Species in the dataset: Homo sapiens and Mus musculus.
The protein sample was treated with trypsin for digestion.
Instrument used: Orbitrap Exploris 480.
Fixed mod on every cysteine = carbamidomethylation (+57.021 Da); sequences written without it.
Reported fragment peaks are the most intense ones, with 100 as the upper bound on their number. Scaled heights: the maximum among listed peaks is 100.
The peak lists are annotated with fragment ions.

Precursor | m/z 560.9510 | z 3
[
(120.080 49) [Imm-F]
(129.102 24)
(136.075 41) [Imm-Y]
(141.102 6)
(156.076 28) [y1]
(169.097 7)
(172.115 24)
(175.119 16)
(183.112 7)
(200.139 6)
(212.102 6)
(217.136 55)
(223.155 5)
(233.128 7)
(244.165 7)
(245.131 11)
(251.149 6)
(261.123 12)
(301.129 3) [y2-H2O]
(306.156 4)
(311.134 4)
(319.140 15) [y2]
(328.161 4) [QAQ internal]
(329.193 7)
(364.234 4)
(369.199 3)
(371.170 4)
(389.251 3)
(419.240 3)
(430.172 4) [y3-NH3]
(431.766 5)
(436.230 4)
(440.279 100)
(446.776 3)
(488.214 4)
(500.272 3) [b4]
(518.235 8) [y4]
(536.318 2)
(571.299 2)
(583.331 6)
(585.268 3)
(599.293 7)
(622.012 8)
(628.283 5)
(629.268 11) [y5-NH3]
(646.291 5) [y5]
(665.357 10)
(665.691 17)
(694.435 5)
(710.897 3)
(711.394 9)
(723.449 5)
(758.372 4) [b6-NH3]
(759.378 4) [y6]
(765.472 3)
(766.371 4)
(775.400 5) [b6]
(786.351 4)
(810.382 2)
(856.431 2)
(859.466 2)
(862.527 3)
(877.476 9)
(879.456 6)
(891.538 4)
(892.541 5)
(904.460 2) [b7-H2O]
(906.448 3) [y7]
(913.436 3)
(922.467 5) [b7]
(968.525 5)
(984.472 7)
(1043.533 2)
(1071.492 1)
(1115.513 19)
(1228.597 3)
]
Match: IKEEFQFLQAQYH
P(correct): 99%
Alternative assignments: none
Chemical formula: C79H113N19O22; Theoretical neutral mass: 1679.8308 Da; Error: +0.2 ppm; Matched intensity: 27%; Bonds covered: 7 of 12; Observed mass: 1679.831 Da; Specificity: one end was not made by the enzyme; Order taken from the database: I1-E4, F5-Q6, A10-Q11